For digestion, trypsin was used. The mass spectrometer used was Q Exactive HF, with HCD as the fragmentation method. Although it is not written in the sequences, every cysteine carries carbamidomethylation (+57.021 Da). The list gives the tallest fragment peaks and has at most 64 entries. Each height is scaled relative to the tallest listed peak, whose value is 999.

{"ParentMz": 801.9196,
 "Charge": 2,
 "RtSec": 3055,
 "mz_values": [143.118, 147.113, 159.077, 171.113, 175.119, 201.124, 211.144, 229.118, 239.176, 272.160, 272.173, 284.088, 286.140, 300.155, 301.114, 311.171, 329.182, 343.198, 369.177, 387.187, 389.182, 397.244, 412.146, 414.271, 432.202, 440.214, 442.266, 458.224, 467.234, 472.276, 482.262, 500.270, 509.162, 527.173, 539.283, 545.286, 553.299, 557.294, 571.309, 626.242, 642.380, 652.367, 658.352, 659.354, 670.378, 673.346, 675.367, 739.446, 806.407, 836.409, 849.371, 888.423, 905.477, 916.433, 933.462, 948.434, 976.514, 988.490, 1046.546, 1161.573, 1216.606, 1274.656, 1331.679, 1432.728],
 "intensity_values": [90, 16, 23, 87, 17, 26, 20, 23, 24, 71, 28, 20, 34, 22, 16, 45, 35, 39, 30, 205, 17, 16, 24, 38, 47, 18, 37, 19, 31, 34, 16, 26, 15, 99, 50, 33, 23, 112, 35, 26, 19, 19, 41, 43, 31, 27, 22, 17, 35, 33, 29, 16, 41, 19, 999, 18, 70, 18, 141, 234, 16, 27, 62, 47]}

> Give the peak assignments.
y1+	175.119
y2+	272.173
y3+	432.202
y4+	545.286
y5+	673.346
y6+	836.409
y7+	933.462
y7++	467.234
y8+	1046.546
y9+	1161.573
y10+	1274.656
y12+	1432.728
b2+	171.113
b3+	272.160
b4+	329.182
b5+	442.266
b6+	557.294
b7+	670.378
b12+	1331.679
y7-NH3+	916.433
b4-H2O+	311.171
b6-H2O+	539.283
b7-H2O+	652.367
a2+	143.118
a5+	414.271
a7+	642.380
int TG	159.077
int VT	201.124
int IP	211.144
int LD	229.118
int GLD	286.140
int TGLD	387.187
int PYQ	389.182

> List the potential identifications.
1. AVTGLDIPYQLCPR (99%)

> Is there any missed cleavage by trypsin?
Missed sites: 0.

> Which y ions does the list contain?
y1, y2, y3, y4, y5, y6, y7, y8, y9, y10 and y12.

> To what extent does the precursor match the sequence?
Calculated m/z: 801.9191; error: +0.7 ppm.

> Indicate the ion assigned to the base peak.
Peak m/z 933.462 -> y7+: the last 7 residues (PYQLCPR), charge 1+.